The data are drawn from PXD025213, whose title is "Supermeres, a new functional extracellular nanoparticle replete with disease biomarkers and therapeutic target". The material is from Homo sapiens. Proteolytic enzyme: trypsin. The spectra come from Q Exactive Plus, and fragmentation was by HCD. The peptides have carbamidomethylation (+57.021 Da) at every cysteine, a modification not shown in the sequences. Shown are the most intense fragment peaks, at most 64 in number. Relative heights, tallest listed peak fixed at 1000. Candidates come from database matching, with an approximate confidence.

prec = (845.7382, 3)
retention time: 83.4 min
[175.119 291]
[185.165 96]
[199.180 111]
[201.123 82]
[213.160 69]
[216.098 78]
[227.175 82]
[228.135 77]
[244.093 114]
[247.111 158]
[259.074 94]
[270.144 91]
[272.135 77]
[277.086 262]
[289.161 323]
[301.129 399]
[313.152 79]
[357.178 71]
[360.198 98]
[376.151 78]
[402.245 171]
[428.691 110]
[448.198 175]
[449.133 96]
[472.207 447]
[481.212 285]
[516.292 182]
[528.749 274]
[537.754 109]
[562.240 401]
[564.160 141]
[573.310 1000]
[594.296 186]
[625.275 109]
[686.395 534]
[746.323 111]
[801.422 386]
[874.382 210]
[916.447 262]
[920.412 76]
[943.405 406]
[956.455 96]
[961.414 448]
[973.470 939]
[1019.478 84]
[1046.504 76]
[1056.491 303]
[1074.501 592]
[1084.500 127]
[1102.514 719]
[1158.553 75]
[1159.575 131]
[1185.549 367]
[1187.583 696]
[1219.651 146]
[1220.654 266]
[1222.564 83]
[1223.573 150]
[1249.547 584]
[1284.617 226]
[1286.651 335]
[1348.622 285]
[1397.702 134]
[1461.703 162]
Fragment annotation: 573.310 (y5); 973.470 (y9); 1102.514 (y10); 1187.583 (b10); 1074.501 (b9); 1249.547 (y11); 686.395 (y6); 961.414 (b8); 472.207 (b8-H2O^2); 943.405 (b8-H2O); 562.240 (b4); 301.129 (b2); 801.422 (y7); 1185.549 (y11-CH4SO); 1286.651 (b11); 289.161 (y2); 1056.491 (b9-H2O); 175.119 (y1); 481.212 (b8^2); 1348.622 (y12); 528.749 (b9-H2O^2); 916.447 (y8); 277.086 (internal M[+15.9949]E); 1284.617 (y12-CH4SO); 874.382 (b7); 594.296 (b10^2); 516.292 (y4); 448.198 (b3); 402.245 (y3); 1461.703 (y13); 247.111 (internal VM[+15.9949]); 1397.702 (y13-CH4SO); 1084.500 (y10-H2O); 746.323 (b6); 199.180 (internal IL-CO); 428.691 (b7-H2O^2); 537.754 (b9^2); 625.275 (y11^2); 360.198 (internal LVM[+15.9949]); 185.165 (internal LV-CO); 449.133 (internal M[+15.9949]EGD); 259.074 (internal M[+15.9949]E-H2O); 227.175 (internal IL); 201.123 (internal SI); 313.152 (internal PSQ); 216.098 (internal SQ); 376.151 (internal VM[+15.9949]E); 228.135 (internal NI); 272.135 (y2-NH3); 1046.504 (a9); 213.160 (internal LV)
Interpretation: YHFNPSQSILVM[+15.9949]EGDDIGNINR (prob. 0.99)
Modifications: oxidation on M12 | Calculated monoisotopic mass: 2534.1860 Da | Error: +2.7 ppm | Share of listed intensity explained: 90% | Source protein: Calsyntenin-2 (CLSTN2, Q9H4D0) | Organism: Homo sapiens | Residues the ladder does not order: Y1-H2, P5-S6